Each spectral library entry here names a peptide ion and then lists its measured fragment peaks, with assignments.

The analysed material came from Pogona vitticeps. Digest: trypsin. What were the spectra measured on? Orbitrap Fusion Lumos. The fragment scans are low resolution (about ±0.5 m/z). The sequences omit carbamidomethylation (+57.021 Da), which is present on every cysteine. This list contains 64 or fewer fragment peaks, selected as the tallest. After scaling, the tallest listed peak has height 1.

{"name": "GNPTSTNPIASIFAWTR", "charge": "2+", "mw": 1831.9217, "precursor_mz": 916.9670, "Mz": [242.24,473.43,832.21,842.78,857.62,870.61,880.54,899.43,909.58,937.66,951.62,958.49,970.61,978.69,986.64,998.44,1002.36,1005.59,1020.64,1022.61,1031.86,1037.77,1041.53,1048.56,1060.57,1064.74,1070.65,1079.83,1089.63,1094.73,1098.90,1103.96,1107.78,1110.69,1115.78,1121.10,1126.68,1132.83,1143.73,1146.72,1161.67,1165.74,1168.72,1171.81,1174.73,1194.68,1200.70,1204.78,1207.72,1218.77,1231.77,1238.69,1246.60,1252.94,1272.91,1275.74,1281.86,1338.85,1344.76,1365.70,1376.80,1444.91,1463.81,1564.87], "rel": [0.20,0.21,0.14,0.13,0.14,0.15,0.25,0.16,0.18,0.16,0.24,0.18,0.15,0.14,0.15,0.17,0.21,0.15,0.14,0.18,0.15,0.14,0.16,0.16,0.15,0.19,0.13,0.16,0.16,0.17,0.18,0.17,0.15,0.14,0.16,0.19,0.21,0.15,0.18,0.15,1.00,0.16,0.14,0.16,0.13,0.16,0.20,0.15,0.14,0.13,0.14,0.17,0.14,0.15,0.16,0.35,0.21,0.18,0.14,0.15,0.25,0.14,0.27,0.14], "assignment": ["","","","","","","y7","","","","y8","","","","","","","","","b11-H2O","","","","","","y9","","","","","","","","","","","","","y10-H2O","","y10","","","","","","","","","","","","","","","y11","","","","","y12","","y13","y14"]}
Confidence: high